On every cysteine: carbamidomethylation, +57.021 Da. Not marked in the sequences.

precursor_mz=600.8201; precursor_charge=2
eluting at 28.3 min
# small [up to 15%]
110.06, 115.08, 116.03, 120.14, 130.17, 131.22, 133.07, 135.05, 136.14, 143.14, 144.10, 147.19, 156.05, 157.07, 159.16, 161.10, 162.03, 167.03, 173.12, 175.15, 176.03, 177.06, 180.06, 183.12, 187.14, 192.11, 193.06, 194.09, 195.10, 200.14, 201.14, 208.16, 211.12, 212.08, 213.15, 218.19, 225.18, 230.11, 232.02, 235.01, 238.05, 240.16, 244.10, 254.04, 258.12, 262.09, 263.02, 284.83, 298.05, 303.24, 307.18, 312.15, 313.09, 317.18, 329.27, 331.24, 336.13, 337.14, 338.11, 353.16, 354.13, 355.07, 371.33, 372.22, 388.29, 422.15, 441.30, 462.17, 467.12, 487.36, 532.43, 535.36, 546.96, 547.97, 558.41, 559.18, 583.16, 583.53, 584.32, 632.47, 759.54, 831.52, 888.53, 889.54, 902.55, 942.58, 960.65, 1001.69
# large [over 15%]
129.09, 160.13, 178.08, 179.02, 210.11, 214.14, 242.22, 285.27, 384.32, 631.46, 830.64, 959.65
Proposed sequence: IQEAQVTQAGR
Estimated confidence: 0.99
Explained intensity: 23%
Specificity: one end was not made by the enzyme
Stretches of unproven order: I1-Q2, T7-Q8, A9-G10
Ions assigned:
285.27: y3-H2O
959.65: y9
214.14: y2-H2O or a2
631.46: y6
242.22: b2
830.64: y8
960.65: y9 13C
532.43: y5
175.15: y1
225.18: b2-NH3
303.24: y3
759.54: y7
831.52: y8 13C
371.33: b3
632.47: y6 13C
942.58: y9-NH3

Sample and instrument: Enzyme: trypsin. The experiment used HCD for fragmentation. The fragment scans are low resolution (about ±0.5 m/z).